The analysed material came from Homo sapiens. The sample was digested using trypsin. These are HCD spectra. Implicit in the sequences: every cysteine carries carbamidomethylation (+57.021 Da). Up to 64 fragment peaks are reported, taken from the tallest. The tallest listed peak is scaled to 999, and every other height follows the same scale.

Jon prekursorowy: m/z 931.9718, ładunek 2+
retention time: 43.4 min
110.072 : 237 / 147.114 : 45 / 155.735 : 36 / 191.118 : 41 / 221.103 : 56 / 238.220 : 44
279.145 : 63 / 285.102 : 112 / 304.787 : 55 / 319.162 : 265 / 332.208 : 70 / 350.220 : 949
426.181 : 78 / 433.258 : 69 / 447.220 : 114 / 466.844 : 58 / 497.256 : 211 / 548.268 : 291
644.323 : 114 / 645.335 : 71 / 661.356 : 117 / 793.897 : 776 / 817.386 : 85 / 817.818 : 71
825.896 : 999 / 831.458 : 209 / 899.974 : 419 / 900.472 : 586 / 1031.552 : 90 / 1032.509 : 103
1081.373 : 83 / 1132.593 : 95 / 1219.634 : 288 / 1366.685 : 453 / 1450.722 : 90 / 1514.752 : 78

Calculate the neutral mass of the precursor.
1861.929 Da, i.e. (m/z − 1.00728) × 2.

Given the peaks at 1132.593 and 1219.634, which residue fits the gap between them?
Gap of 87.041 observed, consistent with residue mass 87.032 for serine (S).

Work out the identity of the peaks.
147.114: y1
319.162: y3
447.220: y4
548.268: y5
661.356: y6
831.458: y8
1031.552: y10
1132.593: y11
1219.634: y12
1366.685: y13
825.896: y15 2+
350.220: b3
497.256: b4
644.323: b5
793.897: y15-CH4SO 2+
817.386: y15-NH3 2+
332.208: b3-H2O
433.258: b4-CH4SO
899.974: prec-CH4SO 2+
285.102: internal HM[+15.9949]
110.072: H immonium
900.472: prec-CH4SO 2+ isotope

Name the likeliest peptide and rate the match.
{"VIHM[+15.9949]FSTAEGLLTQGDK": "near certain"}

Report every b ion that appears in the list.
b3, b4 and b5.

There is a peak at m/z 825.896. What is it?
The signal at m/z 825.896 corresponds to y15 2+, namely the last 15 residues (HMFSTAEGLLTQGDK), charge 2+.

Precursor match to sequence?
The calculated m/z comes out at 931.9695, for an error of +2.5 ppm.